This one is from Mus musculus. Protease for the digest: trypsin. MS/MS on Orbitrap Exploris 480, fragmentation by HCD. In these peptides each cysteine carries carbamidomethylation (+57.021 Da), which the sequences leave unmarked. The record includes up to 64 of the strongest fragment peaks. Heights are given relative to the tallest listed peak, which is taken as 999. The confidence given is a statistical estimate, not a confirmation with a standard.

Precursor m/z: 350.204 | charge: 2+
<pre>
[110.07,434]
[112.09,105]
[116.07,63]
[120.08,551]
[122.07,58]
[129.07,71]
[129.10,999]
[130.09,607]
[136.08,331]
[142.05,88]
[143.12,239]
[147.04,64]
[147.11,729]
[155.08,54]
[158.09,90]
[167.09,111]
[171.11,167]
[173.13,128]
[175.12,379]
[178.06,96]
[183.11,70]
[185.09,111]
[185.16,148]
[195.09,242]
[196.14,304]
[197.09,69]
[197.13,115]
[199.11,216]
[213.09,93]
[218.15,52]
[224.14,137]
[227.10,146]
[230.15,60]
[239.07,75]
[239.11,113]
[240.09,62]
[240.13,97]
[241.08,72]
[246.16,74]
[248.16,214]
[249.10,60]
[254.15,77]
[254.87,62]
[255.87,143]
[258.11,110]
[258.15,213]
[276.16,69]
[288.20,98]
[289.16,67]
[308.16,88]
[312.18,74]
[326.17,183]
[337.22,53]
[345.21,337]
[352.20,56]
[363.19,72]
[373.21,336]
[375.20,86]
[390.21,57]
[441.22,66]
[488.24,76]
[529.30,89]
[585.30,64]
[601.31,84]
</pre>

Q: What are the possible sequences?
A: GPVTPTK
Reliability: 0.90

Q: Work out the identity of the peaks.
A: y1 147.11 | y2 248.16 | y3 345.21 | b2 155.08 | b3 254.15 | y1-H2O 129.10 | y1-NH3 130.09 | y2-H2O 230.15

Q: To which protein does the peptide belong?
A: Transcription factor MafK (Mafk, Q61827), residues 124 to 130.

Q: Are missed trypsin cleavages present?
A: No.

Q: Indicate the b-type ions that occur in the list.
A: b2 and b3.

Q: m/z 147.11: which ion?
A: m/z 147.11 is due to y1, that is, the last residue (K), charge 1+.